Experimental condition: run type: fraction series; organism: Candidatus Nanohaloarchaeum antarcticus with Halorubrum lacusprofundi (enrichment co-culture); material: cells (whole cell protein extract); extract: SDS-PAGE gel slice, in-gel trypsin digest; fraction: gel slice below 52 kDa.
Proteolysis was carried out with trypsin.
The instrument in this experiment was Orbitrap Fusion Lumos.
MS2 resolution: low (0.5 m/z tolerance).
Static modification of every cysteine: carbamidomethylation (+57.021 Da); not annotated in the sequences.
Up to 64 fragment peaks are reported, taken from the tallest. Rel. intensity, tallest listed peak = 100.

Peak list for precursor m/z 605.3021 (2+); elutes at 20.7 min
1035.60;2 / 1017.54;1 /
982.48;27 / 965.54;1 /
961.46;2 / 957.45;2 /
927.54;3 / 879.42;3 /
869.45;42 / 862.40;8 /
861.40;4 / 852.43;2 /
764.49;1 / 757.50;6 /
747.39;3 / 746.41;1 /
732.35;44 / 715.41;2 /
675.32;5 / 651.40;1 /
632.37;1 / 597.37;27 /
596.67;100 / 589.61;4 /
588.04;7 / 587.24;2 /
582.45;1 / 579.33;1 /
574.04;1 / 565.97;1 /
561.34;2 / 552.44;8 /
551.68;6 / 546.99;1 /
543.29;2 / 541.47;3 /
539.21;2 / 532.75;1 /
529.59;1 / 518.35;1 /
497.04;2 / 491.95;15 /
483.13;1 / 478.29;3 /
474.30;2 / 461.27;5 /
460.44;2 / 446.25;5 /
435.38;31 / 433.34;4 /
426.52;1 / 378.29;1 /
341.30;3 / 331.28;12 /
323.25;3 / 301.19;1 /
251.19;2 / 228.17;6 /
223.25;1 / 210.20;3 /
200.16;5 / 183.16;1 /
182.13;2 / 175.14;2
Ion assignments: y3 = 331.28 | y4 = 446.25 | y5 = 561.34 | y6 = 675.32 | y7 = 732.35 | y8 = 869.45 | y8^2 = 435.38 | y9 = 982.48 | y9^2 = 491.95 | y10^2 = 541.47 | b2 = 228.17 | b3 = 341.30 | b4 = 478.29 | b8 = 879.42 | b2-18 = 210.20 | b3-18 = 323.25 | b4-17 = 461.27 | b7-17 = 747.39 | b8-18 = 861.40 | b8-17 = 862.40 | a2 = 200.16 | prec-18^2 = 596.67
Best match: QVIHGNDDVGR
Probability correct: 99%
Modified residues: none; Elemental formula: C49H80N18O18; Precursor mass error: -0.1 ppm; Explained intensity: 74%; Cleavages seen: 8 of 10; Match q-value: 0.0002; Neutral mass: 1208.590 Da